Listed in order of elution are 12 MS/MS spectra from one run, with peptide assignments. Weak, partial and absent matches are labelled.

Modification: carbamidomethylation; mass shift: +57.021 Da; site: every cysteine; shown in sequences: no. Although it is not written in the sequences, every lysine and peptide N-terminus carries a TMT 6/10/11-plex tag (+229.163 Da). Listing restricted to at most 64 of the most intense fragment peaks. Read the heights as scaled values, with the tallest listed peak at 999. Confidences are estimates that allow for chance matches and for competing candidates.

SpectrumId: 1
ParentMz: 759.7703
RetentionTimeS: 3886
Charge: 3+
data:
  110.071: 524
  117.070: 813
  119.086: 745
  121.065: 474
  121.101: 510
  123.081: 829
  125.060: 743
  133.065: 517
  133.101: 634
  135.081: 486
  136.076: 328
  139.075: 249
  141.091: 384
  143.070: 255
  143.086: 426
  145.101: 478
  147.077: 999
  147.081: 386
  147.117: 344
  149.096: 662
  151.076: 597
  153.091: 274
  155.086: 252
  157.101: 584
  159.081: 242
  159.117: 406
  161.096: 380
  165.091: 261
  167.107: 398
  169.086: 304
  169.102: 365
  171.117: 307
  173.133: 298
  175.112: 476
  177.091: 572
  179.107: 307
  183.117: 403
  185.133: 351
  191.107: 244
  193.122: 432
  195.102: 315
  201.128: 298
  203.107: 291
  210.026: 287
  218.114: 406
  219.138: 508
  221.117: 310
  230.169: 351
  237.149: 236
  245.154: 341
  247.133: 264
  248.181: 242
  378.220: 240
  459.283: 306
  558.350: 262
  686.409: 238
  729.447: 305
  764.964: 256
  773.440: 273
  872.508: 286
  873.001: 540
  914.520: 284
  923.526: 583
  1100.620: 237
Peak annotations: 147.077 (y1), 218.114 (y2), 459.283 (b2), 558.350 (b3), 686.409 (b4), 729.447 (b9^2+), 764.964 (b10^2+), 773.440 (b5), 872.508 (b6), 873.001 (b12^2+), 914.520 (b13-18^2+), 923.526 (b13^2+), 1100.620 (b8)
Top hit: TQVQSVIDKASETLTAQ, very strong
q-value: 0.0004 | Species: Mus musculus

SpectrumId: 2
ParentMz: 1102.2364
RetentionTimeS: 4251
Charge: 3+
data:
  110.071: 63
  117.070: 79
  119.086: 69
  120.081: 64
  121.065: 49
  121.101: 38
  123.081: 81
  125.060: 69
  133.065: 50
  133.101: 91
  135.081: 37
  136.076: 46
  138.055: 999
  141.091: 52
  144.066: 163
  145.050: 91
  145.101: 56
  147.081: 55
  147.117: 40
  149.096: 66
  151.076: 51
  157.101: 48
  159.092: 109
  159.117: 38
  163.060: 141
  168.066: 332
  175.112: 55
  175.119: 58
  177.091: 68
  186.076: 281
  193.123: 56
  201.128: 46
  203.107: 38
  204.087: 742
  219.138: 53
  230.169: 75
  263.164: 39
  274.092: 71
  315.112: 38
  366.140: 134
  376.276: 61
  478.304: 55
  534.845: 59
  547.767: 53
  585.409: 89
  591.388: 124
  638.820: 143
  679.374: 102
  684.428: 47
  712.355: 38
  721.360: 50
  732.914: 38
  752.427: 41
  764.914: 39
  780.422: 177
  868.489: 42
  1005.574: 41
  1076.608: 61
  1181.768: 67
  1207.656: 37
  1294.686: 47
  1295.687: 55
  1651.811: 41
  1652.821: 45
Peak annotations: 110.071 (imm H), 120.081 (imm F), 175.119 (y1), 230.169 (tag ion), 547.767 (b9^2+), 585.409 (y5), 638.820 (b11-18^2+), 679.374 (b5), 712.355 (b12-18^2+), 721.360 (b12^2+), 752.427 (a6), 780.422 (b6), 1005.574 (y9), 1076.608 (y10), 1207.656 (y11), 1294.686 (y12), 1295.687 (y12 13C), 1651.811 (y15), 1652.821 (y15 13C)
Top hit: ASPGHTPGCVTFVLNDQSMAFTGDALLIR, strong
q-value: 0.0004 | Species: Mus musculus

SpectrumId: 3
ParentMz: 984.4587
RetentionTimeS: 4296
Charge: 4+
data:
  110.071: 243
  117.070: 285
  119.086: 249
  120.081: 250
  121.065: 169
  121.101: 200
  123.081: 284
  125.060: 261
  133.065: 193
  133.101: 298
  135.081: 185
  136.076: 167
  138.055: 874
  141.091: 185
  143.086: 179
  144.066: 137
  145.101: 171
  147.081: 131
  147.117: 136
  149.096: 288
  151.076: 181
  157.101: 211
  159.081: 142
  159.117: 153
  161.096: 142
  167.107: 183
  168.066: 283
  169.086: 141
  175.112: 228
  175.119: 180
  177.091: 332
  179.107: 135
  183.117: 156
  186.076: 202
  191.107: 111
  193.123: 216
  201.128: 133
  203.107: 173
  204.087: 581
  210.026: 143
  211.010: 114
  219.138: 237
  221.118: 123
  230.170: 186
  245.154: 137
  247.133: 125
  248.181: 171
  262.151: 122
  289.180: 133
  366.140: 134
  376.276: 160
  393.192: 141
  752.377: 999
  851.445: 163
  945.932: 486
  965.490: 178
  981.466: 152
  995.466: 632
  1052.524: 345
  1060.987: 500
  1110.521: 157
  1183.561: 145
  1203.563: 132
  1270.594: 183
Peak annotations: 110.071 (imm H), 136.076 (imm Y), 175.119 (y1), 230.170 (tag ion), 262.151 (y2), 393.192 (y3), 752.377 (y6), 851.445 (y7), 945.932 (b15^2+), 965.490 (y8), 995.466 (b16^2+), 1052.524 (y9), 1060.987 (b17^2+), 1110.521 (b18^2+), 1183.561 (y10), 1270.594 (y11)
Top hit: AIMMASQSLMCGHQDVMVAGGMESMSNVPYVMSR, strong
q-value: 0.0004 | Species: Mus musculus

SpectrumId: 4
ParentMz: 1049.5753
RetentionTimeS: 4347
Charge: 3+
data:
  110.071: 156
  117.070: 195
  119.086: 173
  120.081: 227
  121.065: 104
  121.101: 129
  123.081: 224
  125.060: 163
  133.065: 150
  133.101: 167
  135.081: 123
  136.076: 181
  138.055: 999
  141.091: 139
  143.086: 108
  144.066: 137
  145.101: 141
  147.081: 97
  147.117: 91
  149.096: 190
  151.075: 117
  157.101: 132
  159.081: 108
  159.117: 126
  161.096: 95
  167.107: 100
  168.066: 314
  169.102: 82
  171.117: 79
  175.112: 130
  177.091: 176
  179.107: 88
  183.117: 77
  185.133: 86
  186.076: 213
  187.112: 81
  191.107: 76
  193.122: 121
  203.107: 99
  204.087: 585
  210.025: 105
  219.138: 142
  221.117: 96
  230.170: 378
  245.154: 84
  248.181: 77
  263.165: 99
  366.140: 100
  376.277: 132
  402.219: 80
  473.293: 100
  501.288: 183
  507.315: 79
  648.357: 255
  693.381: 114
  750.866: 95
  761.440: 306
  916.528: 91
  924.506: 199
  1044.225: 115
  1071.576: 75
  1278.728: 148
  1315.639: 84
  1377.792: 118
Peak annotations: 120.081 (imm F), 136.076 (imm Y), 230.170 (tag ion), 376.277 (y1), 402.219 (b2), 473.293 (a3), 501.288 (b3), 507.315 (y2), 648.357 (b4), 693.381 (y4), 761.440 (b5), 916.528 (y13^2+), 924.506 (b6), 1071.576 (b7), 1278.728 (y7), 1315.639 (b9), 1377.792 (y8)
Top hit: DGVFLYFEDNAGVIVNNKGEMK, very strong
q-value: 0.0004 | Species: Mus musculus

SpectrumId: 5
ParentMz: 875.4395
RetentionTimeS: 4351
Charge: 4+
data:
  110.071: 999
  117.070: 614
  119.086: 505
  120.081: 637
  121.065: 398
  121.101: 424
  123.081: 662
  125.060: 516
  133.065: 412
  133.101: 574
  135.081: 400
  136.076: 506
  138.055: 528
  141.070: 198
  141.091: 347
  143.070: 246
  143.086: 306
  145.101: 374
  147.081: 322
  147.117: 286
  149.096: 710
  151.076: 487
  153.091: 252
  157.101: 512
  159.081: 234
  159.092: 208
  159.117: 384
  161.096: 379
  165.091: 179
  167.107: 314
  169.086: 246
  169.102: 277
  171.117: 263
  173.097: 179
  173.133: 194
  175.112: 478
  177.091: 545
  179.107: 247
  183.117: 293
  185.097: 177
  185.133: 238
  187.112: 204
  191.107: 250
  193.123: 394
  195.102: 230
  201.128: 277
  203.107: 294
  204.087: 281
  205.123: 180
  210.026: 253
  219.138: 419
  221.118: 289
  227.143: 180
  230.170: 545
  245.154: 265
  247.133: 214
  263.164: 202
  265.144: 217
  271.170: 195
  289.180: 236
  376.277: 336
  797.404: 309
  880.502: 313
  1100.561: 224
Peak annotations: 110.071 (imm H), 120.081 (imm F), 136.076 (imm Y), 230.170 (tag ion), 376.277 (y1), 797.404 (b5), 880.502 (y5), 1100.561 (b8)
Top hit: FFTGDVFGYHGYTFANLGEHEFVEEK, weak

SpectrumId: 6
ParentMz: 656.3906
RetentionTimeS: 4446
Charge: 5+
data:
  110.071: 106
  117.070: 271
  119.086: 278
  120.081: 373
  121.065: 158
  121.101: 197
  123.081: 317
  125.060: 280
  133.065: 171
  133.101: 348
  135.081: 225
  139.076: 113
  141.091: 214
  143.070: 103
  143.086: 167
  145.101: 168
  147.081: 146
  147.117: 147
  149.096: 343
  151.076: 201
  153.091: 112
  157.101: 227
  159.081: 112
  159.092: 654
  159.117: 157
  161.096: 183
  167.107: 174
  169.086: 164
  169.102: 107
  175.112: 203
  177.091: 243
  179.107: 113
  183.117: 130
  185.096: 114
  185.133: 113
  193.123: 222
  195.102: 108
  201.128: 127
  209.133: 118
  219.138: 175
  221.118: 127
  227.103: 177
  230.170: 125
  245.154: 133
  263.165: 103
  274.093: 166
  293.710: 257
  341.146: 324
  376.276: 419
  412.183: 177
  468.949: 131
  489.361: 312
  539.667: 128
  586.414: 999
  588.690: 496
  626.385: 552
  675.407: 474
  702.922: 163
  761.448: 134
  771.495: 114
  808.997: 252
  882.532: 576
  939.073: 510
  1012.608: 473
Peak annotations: 120.081 (imm F), 159.092 (imm W), 227.103 (int(PE)), 230.170 (tag ion), 293.710 (y3^2+), 341.146 (int(PEN)), 376.276 (y1), 412.183 (int(APEN)), 468.949 (b6^3+), 489.361 (y2), 539.667 (b8^3+), 586.414 (y3), 588.690 (b9^3+), 626.385 (b10^3+), 675.407 (b11^3+), 702.922 (b6^2+), 771.495 (y5), 808.997 (b8^2+), 882.532 (b9^2+), 939.073 (b10^2+), 1012.608 (b11^2+)
Top hit: ESKKEDLVFIFWAPENAPLK, strong
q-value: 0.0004 | Species: Mus musculus

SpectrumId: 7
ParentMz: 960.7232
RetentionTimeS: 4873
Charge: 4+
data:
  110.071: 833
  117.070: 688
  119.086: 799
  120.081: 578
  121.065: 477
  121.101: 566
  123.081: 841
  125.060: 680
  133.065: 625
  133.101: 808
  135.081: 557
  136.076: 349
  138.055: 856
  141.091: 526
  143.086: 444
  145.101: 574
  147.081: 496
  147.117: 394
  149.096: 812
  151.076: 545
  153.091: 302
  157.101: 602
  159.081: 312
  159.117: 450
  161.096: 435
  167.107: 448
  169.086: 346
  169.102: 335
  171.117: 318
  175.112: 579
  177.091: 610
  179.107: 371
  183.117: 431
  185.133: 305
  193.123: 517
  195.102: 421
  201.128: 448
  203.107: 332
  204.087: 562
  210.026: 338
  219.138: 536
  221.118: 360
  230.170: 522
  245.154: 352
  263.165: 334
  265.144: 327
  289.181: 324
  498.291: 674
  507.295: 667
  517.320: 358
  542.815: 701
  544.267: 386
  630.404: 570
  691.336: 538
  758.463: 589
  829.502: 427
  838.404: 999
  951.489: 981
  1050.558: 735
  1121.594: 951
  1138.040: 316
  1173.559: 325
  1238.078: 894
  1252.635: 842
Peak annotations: 110.071 (imm H), 120.081 (imm F), 195.102 (y3-18^2+), 230.170 (tag ion), 507.295 (int(VLFF)), 517.320 (b3), 544.267 (y4), 630.404 (b4), 691.336 (y5), 758.463 (b5), 829.502 (b6), 838.404 (y6), 951.489 (y7), 1050.558 (y8), 1121.594 (y9), 1138.040 (b21^2+), 1173.559 (b22^2+), 1238.078 (b23^2+), 1252.635 (y10)
Top hit: ISSIQATTAAGSGHPTSCCSAAEIMAVLFFHTMR, strong
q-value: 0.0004 | Species: Mus musculus

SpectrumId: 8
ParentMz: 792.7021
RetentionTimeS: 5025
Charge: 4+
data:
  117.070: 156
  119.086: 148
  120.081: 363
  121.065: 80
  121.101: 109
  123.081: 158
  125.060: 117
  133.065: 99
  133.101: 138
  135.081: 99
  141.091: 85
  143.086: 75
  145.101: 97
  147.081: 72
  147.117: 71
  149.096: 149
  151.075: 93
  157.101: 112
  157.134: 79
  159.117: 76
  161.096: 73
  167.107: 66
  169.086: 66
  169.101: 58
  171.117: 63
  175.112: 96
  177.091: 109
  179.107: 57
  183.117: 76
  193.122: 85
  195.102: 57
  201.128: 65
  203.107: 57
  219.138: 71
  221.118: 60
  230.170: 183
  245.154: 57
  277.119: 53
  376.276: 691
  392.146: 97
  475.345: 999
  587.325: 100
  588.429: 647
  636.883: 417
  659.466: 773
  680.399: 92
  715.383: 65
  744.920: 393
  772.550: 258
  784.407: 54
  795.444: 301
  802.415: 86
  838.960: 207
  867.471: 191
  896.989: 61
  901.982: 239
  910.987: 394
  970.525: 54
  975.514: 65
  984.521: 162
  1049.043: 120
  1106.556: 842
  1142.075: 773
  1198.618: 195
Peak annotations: 120.081 (imm F), 230.170 (tag ion), 277.119 (int(FE)), 376.276 (y1), 392.146 (int(FED)), 475.345 (y2), 587.325 (b3), 588.429 (y3), 636.883 (b7^2+), 659.466 (y4), 680.399 (b8^2+), 715.383 (b4), 744.920 (b9^2+), 772.550 (y5), 784.407 (b5-18), 795.444 (b10^2+), 802.415 (b5), 838.960 (b11^2+), 867.471 (b12^2+), 901.982 (b13-18^2+), 910.987 (b13^2+), 975.514 (b14-18^2+), 984.521 (b14^2+), 1049.043 (b15^2+), 1106.556 (b16^2+), 1142.075 (b17^2+), 1198.618 (b18^2+)
Top hit: DIEQSIKSETSGSFEDALLAIVK, very strong
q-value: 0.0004 | Species: Mus musculus

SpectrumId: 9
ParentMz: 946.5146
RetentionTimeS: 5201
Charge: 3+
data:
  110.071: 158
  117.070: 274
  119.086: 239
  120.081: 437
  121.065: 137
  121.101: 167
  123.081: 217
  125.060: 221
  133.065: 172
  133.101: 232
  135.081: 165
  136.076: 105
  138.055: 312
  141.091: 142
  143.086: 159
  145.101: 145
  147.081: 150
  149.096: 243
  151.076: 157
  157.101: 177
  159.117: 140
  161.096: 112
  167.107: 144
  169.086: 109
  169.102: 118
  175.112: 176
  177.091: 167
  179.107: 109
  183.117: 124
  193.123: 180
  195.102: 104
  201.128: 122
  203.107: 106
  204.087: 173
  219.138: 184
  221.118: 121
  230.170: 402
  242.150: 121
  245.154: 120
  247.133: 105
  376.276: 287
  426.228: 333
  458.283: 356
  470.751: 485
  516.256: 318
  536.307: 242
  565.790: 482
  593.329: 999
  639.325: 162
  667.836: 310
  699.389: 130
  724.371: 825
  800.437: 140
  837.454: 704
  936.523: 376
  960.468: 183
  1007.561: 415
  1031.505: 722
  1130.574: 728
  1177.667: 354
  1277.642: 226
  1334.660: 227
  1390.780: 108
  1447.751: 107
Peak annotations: 120.081 (imm F), 230.170 (tag ion), 242.150 (int(GLA)), 376.276 (y1), 458.283 (b2), 536.307 (y2), 593.329 (y3), 699.389 (b5), 724.371 (y4), 800.437 (b6), 837.454 (y5), 936.523 (y6), 960.468 (b7), 1007.561 (y7), 1031.505 (b8), 1130.574 (b9), 1177.667 (y9), 1277.642 (b10), 1334.660 (b11), 1390.780 (y12), 1447.751 (b12)
Top hit: VEPGSTCAVFGLGGVGLAVIMGCK, very strong
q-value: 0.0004 | Species: Mus musculus

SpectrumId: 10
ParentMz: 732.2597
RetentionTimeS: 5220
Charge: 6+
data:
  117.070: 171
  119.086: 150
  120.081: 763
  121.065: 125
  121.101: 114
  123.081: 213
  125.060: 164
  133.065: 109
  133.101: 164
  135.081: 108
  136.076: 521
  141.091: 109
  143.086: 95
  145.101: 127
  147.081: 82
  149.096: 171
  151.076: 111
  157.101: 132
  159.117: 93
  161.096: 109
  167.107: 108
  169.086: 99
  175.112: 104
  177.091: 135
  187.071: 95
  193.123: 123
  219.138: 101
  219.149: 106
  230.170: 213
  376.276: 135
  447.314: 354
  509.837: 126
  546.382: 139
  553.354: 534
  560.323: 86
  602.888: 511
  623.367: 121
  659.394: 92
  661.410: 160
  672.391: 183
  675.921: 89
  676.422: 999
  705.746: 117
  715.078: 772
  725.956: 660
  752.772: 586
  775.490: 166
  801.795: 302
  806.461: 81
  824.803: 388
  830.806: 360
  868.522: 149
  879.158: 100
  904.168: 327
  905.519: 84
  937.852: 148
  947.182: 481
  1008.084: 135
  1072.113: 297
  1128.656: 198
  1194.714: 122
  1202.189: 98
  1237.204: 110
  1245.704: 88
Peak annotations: 120.081 (imm F), 136.076 (imm Y), 187.071 (int(GE)), 230.170 (tag ion), 376.276 (y1), 447.314 (y2), 509.837 (y5^2+), 546.382 (y3), 553.354 (y6^2+), 560.323 (int(SKD)), 602.888 (y7^2+), 623.367 (b12^3+), 659.394 (int(VSKD)), 661.410 (y4), 672.391 (b13^3+), 676.422 (y8^2+), 715.078 (b14^3+), 725.956 (y9^2+), 752.772 (b15^3+), 775.490 (y10^2+), 801.795 (b16^3+), 830.806 (b17^3+), 868.522 (y12^2+), 904.168 (b19^3+), 947.182 (b20^3+), 1008.084 (b13^2+), 1072.113 (b14^2+), 1128.656 (b15^2+), 1202.189 (b16^2+), 1245.704 (b17^2+)
Top hit: VSVEIEKPREELFQLFSYGEVVFVSKDVAK, very strong
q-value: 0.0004 | Species: Mus musculus

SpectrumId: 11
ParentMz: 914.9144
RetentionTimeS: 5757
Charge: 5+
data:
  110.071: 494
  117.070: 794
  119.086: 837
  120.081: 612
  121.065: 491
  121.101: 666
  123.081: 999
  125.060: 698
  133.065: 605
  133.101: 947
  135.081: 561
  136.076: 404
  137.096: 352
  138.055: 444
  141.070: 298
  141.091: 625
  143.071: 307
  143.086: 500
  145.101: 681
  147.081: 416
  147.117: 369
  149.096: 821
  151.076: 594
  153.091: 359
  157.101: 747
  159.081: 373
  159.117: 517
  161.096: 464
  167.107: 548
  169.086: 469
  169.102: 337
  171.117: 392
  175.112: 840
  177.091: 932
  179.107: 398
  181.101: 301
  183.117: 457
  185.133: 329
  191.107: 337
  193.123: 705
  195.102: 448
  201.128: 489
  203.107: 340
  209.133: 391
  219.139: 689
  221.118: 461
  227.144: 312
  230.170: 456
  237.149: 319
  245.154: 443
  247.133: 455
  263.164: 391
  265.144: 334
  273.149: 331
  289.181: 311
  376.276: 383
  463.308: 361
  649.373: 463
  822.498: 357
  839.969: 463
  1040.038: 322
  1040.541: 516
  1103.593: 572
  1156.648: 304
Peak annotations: 110.071 (imm H), 230.170 (tag ion), 376.276 (y1), 463.308 (y2), 649.373 (y4), 822.498 (b10^2+), 1040.038 (b13^2+), 1040.541 (b13^2+ 13C), 1103.593 (y9), 1156.648 (b23^3+)
Top hit: QMVETELKLICCDILDVLDKHLIPAANTGESK, weak

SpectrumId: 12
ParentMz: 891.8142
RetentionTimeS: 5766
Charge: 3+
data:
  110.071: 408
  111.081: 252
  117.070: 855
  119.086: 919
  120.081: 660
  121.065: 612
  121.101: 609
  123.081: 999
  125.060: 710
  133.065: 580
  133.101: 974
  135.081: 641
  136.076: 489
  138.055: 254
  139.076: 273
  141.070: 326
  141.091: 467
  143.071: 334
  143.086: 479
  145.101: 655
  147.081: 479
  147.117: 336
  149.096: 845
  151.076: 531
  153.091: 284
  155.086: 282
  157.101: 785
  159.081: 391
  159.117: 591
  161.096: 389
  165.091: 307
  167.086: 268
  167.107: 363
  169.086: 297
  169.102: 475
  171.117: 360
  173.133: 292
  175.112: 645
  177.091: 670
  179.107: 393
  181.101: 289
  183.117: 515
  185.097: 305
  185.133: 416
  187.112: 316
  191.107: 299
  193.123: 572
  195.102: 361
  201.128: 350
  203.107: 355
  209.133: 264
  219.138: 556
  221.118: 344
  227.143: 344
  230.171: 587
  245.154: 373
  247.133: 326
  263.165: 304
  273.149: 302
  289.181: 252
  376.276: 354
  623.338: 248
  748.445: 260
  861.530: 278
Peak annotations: 120.081 (imm F), 136.076 (imm Y), 230.171 (tag ion), 376.276 (y1), 623.338 (y3), 748.445 (b4), 861.530 (b5)
Top hit: IIEYIGEEEATLVDFVCSK, weak

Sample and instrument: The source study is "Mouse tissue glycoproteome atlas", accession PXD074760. The biological source of the sample is Mus musculus. The sample: strain: C57BL/6N; material: small intestine; extract: glycopeptide enriched (ZIC-HILIC); sex: 5 male and 5 female mice plus pooled reference in one TMT set. The peptides result from digestion with trypsin. Which instrument and fragmentation? Orbitrap Exploris 240 and HCD.